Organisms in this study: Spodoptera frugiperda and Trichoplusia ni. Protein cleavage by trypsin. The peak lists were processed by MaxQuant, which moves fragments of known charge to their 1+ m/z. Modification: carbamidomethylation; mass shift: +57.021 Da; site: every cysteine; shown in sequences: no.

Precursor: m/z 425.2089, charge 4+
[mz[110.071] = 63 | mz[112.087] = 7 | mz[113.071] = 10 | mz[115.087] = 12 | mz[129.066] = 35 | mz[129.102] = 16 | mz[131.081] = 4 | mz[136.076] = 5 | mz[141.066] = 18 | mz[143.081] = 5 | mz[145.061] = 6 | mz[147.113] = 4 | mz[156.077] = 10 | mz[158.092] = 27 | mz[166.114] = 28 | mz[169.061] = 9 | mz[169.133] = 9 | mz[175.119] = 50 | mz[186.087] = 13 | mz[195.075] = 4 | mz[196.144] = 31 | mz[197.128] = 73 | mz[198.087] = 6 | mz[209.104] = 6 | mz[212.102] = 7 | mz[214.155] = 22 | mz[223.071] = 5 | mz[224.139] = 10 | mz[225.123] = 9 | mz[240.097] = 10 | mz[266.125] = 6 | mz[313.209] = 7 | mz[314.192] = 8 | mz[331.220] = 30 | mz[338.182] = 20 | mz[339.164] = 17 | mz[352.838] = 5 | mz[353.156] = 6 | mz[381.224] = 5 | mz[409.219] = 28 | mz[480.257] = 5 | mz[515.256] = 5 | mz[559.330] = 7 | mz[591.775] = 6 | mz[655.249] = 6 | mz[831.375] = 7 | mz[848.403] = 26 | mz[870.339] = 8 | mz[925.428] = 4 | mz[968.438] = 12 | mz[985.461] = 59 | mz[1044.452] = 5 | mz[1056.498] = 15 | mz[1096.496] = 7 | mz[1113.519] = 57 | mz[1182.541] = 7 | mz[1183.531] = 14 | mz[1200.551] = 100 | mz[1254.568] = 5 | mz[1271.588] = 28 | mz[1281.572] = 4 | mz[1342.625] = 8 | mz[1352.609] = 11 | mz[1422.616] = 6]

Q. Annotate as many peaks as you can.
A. {"y1": 175.119, "y2": 331.220, "y2(2+)": 166.114, "y4": 559.330, "y6": 848.403, "y7": 985.461, "y8": 1056.498, "y8(3+)": 352.838, "y9": 1113.519, "y10": 1200.551, "y11": 1271.588, "y12": 1342.625, "y1-NH3": 158.092, "y2-H2O": 313.209, "y2-NH3": 314.192, "y6-NH3": 831.375, "y7-NH3": 968.438, "y9-NH3": 1096.496, "y10-H2O": 1182.541, "y10-NH3": 1183.531, "y10-H2O(2+)": 591.775, "y11-NH3": 1254.568, "b2-H2O": 224.139, "b2-NH3": 225.123, "b3-H2O": 338.182, "b3-NH3": 339.164, "b4-H2O": 409.219, "b5-H2O": 480.257, "a2": 214.155, "int AA-CO": 115.087, "int GA": 129.066, "int AA": 143.081, "int SG": 145.061, "int NA": 186.087, "int AH": 209.104, "int GAH": 266.125, "int SGAH": 353.156, "imm H": 110.071, "imm R-NH3": 112.087}

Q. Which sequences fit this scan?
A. QINAASGAHCELDRR
Certainty: very strong, 99%

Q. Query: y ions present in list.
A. y1, y2, y4, y6, y7, y8, y9, y10, y11 and y12.

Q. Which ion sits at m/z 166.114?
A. m/z 166.114: y2(2+), the last 2 residues (RR), charge 2+.